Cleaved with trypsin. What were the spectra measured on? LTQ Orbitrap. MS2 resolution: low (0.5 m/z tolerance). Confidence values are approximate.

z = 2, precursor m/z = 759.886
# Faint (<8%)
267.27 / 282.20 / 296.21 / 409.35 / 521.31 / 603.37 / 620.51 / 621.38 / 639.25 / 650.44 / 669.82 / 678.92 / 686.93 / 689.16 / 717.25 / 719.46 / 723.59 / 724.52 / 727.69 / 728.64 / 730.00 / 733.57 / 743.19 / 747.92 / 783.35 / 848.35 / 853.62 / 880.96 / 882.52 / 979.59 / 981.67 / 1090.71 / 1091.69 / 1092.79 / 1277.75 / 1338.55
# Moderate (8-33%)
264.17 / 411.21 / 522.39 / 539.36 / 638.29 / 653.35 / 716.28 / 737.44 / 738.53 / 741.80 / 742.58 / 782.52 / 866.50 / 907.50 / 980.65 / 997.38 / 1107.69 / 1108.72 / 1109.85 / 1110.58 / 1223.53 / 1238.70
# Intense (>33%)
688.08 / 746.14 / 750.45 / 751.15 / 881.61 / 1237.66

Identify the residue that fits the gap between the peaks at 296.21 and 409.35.
The residue matching the gap of 113.14 is leucine or isoleucine (L/I), residue mass 113.08.

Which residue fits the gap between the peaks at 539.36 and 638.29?
Gap of 98.93 observed, consistent with residue mass 99.07 for valine (V).

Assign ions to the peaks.
264.17 -> b3-H2O | 282.20 -> b3 | 296.21 -> y2 | 409.35 -> y3 | 411.21 -> b4 | 521.31 -> b5-H2O | 522.39 -> y4 | 539.36 -> b5 | 638.29 -> b6 | 639.25 -> b6 M+1 | 653.35 -> y5 | 688.08 -> y11++ | 719.46 -> b7-H2O | 737.44 -> b7 | 738.53 -> b7 M+1 | 751.15 -> p-H2O++ | 782.52 -> y6 | 783.35 -> y6 M+1 | 866.50 -> b8 | 881.61 -> y7 | 882.52 -> y7 M+1 | 979.59 -> b9-H2O | 980.65 -> y8 | 981.67 -> y8 M+1 | 997.38 -> b9 | 1090.71 -> y9-H2O | 1108.72 -> y9 | 1109.85 -> y9 M+1 | 1110.58 -> b10 | 1223.53 -> b11 | 1237.66 -> y10 | 1238.70 -> y10 M+1

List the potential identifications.
SGHEQVVEMLLDR[Label:13C(6)]
Reliability: 99%

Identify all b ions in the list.
b3, b4, b5, b6, b7, b8, b9, b10 and b11.